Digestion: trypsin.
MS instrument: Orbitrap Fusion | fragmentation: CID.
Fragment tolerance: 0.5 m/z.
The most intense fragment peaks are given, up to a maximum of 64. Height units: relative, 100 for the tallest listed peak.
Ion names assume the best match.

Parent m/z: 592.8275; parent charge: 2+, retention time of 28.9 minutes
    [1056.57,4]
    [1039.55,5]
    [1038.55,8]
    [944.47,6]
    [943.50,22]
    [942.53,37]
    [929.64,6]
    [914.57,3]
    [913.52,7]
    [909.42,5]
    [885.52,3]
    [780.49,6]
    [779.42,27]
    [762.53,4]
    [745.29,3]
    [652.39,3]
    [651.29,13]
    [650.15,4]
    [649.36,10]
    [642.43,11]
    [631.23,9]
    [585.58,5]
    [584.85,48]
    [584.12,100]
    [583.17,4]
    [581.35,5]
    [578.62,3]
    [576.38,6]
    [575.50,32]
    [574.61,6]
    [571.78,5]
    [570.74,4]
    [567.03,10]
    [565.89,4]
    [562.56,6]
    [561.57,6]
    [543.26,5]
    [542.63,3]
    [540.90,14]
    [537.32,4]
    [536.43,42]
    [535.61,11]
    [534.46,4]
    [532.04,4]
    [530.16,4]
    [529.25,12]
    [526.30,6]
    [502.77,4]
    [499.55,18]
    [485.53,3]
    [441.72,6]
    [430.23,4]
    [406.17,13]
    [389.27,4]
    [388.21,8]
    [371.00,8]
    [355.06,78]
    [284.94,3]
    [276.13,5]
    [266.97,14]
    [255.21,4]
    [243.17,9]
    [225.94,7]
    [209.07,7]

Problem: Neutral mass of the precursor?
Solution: 1183.640 Da, found by subtracting 1.00728 from the m/z and multiplying the difference by 2.

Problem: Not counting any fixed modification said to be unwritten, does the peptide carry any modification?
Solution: None to report.

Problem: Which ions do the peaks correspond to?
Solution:
y2 276.13
y4 536.43
y5 651.29
y6 779.42
y7 942.53
b2 243.17
b4 534.46
b5 649.36
b6 762.53
b7 909.42
b8 1038.55
b3-H2O 388.21
b5-H2O 631.23
b3 or y3-NH3 406.17
parent-H2O++ 584.12
y4 13C 537.32
y5 13C 652.39
y6 13C 780.49
y7 13C 943.50
b8 13C 1039.55

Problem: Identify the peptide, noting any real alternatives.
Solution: {"NKYKDLFEK": "almost certain"}

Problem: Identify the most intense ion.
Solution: m/z 584.12, ion parent-H2O++, the whole peptide after loss of water.

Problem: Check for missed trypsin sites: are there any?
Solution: 2, after K2 and K4.

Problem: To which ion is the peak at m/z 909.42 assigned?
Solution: Identity of m/z 909.42: b7 - the first 7 residues (NKYKDLF), charge 1+.